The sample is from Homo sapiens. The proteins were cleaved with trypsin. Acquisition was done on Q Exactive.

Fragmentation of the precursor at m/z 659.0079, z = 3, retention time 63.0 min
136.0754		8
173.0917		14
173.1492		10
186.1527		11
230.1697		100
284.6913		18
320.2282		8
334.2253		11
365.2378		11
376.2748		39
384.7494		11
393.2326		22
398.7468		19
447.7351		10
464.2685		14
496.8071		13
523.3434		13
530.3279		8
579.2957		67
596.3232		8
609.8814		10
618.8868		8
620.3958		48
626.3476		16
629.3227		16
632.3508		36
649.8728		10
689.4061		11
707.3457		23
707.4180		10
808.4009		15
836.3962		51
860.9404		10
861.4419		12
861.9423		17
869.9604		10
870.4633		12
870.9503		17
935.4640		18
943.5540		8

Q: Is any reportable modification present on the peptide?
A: Yes, the peptide carries a TMT 6/10/11-plex tag on the N-terminus, phosphorylation on S9 and a TMT 6/10/11-plex tag on K12.

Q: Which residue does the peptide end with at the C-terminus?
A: Lysine (K).

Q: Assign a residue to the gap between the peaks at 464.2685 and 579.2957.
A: Gap of 115.0272 observed, consistent with residue mass 115.0269 for aspartate (D).

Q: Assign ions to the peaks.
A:
376.2748  y1
523.3434  y2
620.3958  y3
393.2326  b1
464.2685  b2
579.2957  b3
836.3962  b5
935.4640  b6
649.8728  y9-H3PO4++
629.3227  b9-H3PO4++
365.2378  a1
808.4009  a5
626.3476  precursor-H3PO4+++
136.0754  imm. Y
230.1697  tag ion

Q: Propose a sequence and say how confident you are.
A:
  (+229.16)-YADQEVPRS(+79.97)PFK(+229.16), probability 0.99

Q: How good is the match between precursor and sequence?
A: Computed m/z 659.0079, giving 0.0 ppm error.

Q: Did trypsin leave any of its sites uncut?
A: Yes; the enzyme missed 1, after R8.

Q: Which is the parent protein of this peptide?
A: Filamin-C (FLNC, Q14315), residues 1519 to 1530.

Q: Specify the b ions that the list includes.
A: b1, b2, b3, b5 and b6.